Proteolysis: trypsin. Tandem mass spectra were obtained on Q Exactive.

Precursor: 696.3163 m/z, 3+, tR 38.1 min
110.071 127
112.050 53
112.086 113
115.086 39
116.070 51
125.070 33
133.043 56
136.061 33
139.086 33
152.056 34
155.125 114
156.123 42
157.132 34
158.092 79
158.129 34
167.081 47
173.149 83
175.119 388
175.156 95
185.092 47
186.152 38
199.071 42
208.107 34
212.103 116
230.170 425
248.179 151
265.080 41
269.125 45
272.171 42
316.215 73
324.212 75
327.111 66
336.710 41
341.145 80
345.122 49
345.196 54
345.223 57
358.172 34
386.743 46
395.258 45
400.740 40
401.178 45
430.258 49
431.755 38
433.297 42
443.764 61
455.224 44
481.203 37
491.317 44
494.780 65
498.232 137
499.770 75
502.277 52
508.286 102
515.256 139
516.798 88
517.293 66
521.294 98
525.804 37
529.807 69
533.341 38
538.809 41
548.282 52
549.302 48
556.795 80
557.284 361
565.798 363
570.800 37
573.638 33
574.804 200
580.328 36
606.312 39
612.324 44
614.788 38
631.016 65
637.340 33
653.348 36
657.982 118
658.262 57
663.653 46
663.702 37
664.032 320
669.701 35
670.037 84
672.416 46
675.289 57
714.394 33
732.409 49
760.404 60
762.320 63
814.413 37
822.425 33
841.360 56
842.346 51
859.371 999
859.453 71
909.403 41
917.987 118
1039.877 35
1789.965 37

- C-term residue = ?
  Residue: arginine (R).

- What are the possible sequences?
  1) [TMT6plex]-FRRQS[Phospho]EDPSC[Carbamidomethyl]PNER | high

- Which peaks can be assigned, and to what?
  112.086: immonium R-NH3 | 133.043: immonium C(cam) | 158.092: y1-NH3 | 175.119: y1 | 230.170: whole tag | 327.111: internal-PSC[Carbamidomethyl]-H2O | 336.710: b3-NH3(2+) | 341.145: internal-PNE | 345.122: internal-PSC[Carbamidomethyl] | 345.223: b3(2+) | 400.740: b4-NH3(2+) | 401.178: y3-NH3 | 443.764: b5-H3PO4(2+) | 498.232: y4-NH3 | 508.286: b6-H3PO4(2+) | 515.256: y4 | 533.341: b2 | 565.798: b7-H3PO4(2+) | 614.788: b7(2+) | 658.262: y5-NH3 | 663.653: p-H3PO4(3+) | 672.416: b3-NH3 | 675.289: y5 | 762.320: y6 | 841.360: y7-H2O | 842.346: y7-NH3 | 859.371: y7

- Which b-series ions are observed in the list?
  b2, b3 and b7.

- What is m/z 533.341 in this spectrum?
  For m/z 533.341, the assignment is b2: the first 2 residues (FR), charge 1+.

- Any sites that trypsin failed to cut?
  The number of missed sites is 2: after R2 and R3.